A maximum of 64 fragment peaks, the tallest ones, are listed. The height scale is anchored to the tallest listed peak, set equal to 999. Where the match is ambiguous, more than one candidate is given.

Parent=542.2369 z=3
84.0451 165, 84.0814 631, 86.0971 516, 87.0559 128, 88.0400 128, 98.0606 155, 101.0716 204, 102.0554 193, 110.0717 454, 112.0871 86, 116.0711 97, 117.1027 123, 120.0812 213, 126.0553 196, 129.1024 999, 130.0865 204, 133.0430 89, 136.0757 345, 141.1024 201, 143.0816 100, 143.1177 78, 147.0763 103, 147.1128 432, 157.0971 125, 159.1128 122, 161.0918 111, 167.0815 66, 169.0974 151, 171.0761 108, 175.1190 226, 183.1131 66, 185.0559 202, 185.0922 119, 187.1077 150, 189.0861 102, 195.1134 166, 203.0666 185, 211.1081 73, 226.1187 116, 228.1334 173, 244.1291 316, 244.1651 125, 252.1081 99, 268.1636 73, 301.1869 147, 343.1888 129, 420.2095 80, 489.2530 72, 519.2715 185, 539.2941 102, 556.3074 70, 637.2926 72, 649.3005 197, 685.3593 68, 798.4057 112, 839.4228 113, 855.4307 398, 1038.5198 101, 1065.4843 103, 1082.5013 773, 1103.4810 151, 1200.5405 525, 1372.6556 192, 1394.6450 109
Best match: DDPPPPEDDENKEK (strong, 90%)
Bonds covered: 5 of 13
Source protein: S-phase kinase-associated protein 1 (Skp1, Q9WTX5)
Protein positions: 67-80
Neutral mass: 1623.689 Da
Residues whose order the peaks leave open: P6-E13
Assigned peaks: [(84.0451, "immonium E-18"), (84.0814, "immonium K-17"), (87.0559, "immonium N"), (88.0400, "a1"), (102.0554, "immonium E"), (129.1024, "y1-18"), (130.0865, "y1-17"), (147.1128, "y1"), (203.0666, "a2"), (649.3005, "y11^2+"), (1103.4810, "y9"), (1200.5405, "y10"), (1394.6450, "y12")]

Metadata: The analysed material came from Mus musculus. Sample conditions: strain: NOD; material: pancreatic islets. Digested with trypsin. Source instrument: timsTOF. Peaks come from MaxQuant's processed lists, in which most multiply charged fragments are given as 1+.